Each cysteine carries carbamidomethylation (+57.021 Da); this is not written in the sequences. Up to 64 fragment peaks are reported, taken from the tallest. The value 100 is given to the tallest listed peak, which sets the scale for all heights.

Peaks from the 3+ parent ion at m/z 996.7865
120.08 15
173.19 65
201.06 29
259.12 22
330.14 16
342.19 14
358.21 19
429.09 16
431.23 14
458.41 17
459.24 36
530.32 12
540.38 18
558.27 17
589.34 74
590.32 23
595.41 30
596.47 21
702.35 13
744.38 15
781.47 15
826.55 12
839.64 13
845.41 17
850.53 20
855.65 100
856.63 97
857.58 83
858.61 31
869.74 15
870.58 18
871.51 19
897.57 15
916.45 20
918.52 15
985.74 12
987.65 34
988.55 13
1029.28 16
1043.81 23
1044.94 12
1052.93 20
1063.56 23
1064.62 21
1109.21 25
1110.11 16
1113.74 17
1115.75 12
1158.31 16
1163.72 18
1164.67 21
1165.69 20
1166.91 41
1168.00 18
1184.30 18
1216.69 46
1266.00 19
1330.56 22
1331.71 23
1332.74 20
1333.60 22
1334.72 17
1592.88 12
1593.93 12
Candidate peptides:
1) TVEEVVDNESFFNFFTDHEIPSEEK, very strong
Modified residues: none | Elemental formula: C134H190N30O48 | Theoretical neutral mass: 2987.3349 Da | Share of listed intensity explained: 38% | Cleavages seen: 12 of 24 | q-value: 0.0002 | Order not shown by the fragments: T1-V2, N8-E9, S10-F11, N13-F14, F15-E19, P21-K25
Marked peaks:
- y5, 589.34
- y6, 702.35
- y11, 1331.71
- y13, 1592.88
- y14++, 870.58
- y16++, 987.65
- y18++, 1109.21
- y19++, 1166.91
- y21++, 1266.00
- y22++, 1330.56
- b2, 201.06
- b3, 330.14
- b4, 459.24
- b5, 558.27
- y2-NH3, 259.12
- b5-H2O, 540.38
- a2, 173.19
- a4, 431.23
- a5, 530.32
- a7, 744.38
- immonium F, 120.08
- y5 13C, 590.32
- y11 13C, 1332.74
- y13 13C, 1593.93

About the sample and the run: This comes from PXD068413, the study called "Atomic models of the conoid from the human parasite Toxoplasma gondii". Material from Toxoplasma gondii was analysed. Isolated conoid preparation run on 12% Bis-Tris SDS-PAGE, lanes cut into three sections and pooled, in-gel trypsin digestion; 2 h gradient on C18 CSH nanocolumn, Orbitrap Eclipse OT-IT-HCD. Proteins were digested with trypsin. The mass spectrometer used for acquisition was Orbitrap Eclipse. MS2 resolution: low (0.5 m/z tolerance).